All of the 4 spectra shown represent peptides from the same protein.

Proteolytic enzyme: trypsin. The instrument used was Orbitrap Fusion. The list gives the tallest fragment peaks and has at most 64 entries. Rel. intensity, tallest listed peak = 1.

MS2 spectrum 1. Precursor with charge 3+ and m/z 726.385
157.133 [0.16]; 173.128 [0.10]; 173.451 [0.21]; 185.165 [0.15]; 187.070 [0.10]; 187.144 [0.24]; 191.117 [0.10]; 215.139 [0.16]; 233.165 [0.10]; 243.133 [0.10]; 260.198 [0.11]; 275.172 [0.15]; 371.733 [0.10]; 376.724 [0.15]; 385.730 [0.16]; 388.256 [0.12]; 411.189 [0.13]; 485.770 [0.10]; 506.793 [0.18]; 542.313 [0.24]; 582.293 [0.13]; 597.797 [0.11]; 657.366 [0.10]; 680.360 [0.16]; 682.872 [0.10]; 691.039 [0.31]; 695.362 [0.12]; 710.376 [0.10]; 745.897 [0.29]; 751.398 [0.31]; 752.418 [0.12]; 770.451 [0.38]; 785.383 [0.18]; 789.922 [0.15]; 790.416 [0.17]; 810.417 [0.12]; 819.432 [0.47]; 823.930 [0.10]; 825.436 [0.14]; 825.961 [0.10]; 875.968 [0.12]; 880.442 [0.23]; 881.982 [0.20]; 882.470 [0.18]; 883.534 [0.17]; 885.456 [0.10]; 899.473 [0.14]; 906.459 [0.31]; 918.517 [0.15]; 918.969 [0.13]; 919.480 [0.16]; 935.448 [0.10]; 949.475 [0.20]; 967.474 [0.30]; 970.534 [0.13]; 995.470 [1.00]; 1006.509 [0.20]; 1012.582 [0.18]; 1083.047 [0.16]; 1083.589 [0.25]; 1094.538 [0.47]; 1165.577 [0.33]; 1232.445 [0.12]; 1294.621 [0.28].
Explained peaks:
ion	m/z
y3 +GAK	275.172
y4 +L	388.256
y6 +EY	680.360
y7 +A	751.398
y8 +E	880.442
y9 +D	995.470
y10 +V	1094.538
y11 +A	1165.577
y12 +E	1294.621
b6	657.366
b7 +L	770.451
b7^2	385.730
b8 +I	883.534
b9 +E	1012.582
b9^2	506.793
b10^2 +A	542.313
b7-H2O^2	376.724
Sequences that fit:
#1 RKAEATLIEAVDEAEYLGAK	0.99

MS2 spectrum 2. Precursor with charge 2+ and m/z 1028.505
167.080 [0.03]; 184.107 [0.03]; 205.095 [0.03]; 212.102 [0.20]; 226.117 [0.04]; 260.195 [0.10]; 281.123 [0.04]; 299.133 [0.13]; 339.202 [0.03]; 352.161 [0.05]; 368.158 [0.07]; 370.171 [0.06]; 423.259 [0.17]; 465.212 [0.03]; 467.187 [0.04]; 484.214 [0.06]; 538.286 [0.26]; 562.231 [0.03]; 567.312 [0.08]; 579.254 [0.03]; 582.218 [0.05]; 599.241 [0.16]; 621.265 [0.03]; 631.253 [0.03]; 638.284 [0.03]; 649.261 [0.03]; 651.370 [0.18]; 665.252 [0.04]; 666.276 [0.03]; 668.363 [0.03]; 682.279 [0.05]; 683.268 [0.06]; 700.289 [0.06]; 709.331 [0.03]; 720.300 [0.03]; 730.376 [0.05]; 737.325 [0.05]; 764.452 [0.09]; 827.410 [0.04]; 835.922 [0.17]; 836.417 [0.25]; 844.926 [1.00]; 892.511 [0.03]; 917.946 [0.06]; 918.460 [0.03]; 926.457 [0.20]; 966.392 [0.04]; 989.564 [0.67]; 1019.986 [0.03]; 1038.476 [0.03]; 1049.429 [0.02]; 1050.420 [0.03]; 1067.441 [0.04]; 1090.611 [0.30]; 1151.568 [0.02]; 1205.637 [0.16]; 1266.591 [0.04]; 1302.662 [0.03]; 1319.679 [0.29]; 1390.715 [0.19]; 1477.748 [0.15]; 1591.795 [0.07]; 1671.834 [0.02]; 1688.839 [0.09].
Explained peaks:
ion	m/z
y2 +LK	260.195
y3 +Y	423.259
y4 +D	538.286
y5 +L	651.370
y6 +L	764.452
y7 +Q	892.511
y8 +P	989.564
y9 +T	1090.611
y10 +D	1205.637
y11 +N	1319.679
y12 +A	1390.715
y13 +S	1477.748
y14 +N	1591.795
y15 +P	1688.839
y15^2	844.926
y16^2 +Y	926.457
b2 +FG	205.095
b3 +Y	368.158
b4 +P	465.212
b5 +N	579.254
b7 +SA	737.325
b9 +ND	966.392
b10 +T	1067.441
y11-NH3	1302.662
y13-H2O^2	730.376
y15-H2O^2	835.922
y15-NH3^2	836.417
y16-NH3^2	917.946
b5-NH3	562.231
b6-NH3	649.261
b7-NH3	720.300
b10-H2O	1049.429
b10-NH3	1050.420
a7	709.331
parent-NH3^2	1019.986
int PN-CO	184.107
int PN	212.102
int PQ	226.117
int PNS-H2O	281.123
int PNS	299.133
int PQL	339.202
int PNSA	370.171
int PNSAN	484.214
int PQLLD	567.312
int PNSAND	599.241
Sequences that fit:
#1 FGYPNSANDTPQLLDYLK	0.99

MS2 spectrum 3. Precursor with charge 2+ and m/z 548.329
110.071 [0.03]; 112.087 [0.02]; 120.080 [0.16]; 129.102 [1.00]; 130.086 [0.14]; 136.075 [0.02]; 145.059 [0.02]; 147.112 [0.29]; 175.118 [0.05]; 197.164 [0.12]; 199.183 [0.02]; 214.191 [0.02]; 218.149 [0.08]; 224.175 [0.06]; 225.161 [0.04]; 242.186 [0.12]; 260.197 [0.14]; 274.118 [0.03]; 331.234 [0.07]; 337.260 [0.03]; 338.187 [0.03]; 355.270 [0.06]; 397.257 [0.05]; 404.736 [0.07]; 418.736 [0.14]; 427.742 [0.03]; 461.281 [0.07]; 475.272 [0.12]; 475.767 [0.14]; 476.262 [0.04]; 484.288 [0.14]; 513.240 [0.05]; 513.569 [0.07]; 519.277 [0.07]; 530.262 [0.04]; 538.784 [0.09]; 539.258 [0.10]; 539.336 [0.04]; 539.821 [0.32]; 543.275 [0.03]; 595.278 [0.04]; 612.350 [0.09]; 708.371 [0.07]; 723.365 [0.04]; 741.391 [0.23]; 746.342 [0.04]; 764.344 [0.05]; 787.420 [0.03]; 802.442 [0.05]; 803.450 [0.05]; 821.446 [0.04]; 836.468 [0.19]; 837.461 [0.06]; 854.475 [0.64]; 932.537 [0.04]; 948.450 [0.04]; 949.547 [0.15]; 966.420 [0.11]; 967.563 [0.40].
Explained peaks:
ion	m/z
y1 +K	147.112
y2 +L	260.197
y3 +H	397.257
y4 +S	484.288
y5 +Q	612.350
y6 +E	741.391
y7 +L	854.475
y7^2	427.742
y8 +L	967.563
b2 +KL	242.186
b3 +L	355.270
b7	836.468
b7^2	418.736
b8 +L	949.547
b8^2	475.272
y1-H2O	129.102
y1-NH3	130.086
y7-NH3	837.461
y8-NH3^2	475.767
b2-H2O	224.175
b2-NH3	225.161
b3-H2O	337.260
b8-NH3	932.537
a2	214.191
parent-NH3^2	539.821
immonium H	110.071
Sequences that fit:
#1 KLLEQSHLK	0.99

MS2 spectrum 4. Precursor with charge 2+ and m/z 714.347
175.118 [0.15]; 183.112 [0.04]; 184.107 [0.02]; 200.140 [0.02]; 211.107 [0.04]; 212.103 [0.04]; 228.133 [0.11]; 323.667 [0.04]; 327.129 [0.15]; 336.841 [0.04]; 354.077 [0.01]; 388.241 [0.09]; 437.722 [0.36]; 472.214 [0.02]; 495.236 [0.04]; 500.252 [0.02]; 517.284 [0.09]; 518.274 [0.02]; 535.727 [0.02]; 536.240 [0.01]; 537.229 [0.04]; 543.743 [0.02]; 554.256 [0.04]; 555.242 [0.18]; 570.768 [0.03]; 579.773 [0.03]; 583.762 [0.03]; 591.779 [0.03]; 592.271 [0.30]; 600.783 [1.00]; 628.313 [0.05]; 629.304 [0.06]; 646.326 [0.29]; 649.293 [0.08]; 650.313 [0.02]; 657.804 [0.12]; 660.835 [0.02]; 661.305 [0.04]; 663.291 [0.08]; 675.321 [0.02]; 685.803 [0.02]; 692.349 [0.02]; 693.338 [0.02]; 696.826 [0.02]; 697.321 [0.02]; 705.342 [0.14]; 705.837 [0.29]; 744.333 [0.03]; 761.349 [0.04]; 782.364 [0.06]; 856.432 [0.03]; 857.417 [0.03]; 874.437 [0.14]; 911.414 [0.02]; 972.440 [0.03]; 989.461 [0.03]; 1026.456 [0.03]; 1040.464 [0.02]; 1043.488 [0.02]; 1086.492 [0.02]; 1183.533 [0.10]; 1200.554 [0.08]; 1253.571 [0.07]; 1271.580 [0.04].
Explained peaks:
ion	m/z
y1 +R	175.118
y3 +GR	388.241
y4 +E	517.284
y5 +E	646.326
y6 +D	761.349
y7 +L	874.437
y7^2	437.722
y8 +D	989.461
y8^2	495.236
y10 +PN	1200.554
y10^2	600.783
y11^2 +N	657.804
b2 +LN	228.133
b5 +PND	554.256
b7 +LD	782.364
b8 +E	911.414
b9 +E	1040.464
b11 +GR	1253.571
y4-NH3	500.252
y5-H2O	628.313
y5-NH3	629.304
y6-NH3	744.333
y7-H2O	856.432
y7-NH3	857.417
y8-NH3	972.440
y9-NH3	1086.492
y9-NH3^2	543.743
y10-NH3	1183.533
y10-H2O^2	591.779
y10-NH3^2	592.271
y11-NH3^2	649.293
b2-NH3	211.107
b5-H2O	536.240
b5-NH3	537.229
b6-NH3	650.313
a2	200.140
parent-H2O^2	705.342
parent-NH3^2	705.837
int NP-CO	184.107
int NP	212.103
int PND	327.129
int EEGR	472.214
int PNDLD	555.242
Sequences that fit:
#1 LNPNDLDEEGRR	0.99

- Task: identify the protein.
  Sugar phosphate isomerase/epimerase (ABID13_002833, A0A3E2VS48, Enterocloster citroniae).

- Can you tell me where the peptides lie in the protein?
  KLLEQSHLK (54-62), LNPNDLDEEGRR (76-87), RKAEATLIEAVDEAEYLGAK (87-106), FGYPNSANDTPQLLDYLK (231-248).

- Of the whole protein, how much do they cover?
  Sequence coverage: 58/298 residues, 19%.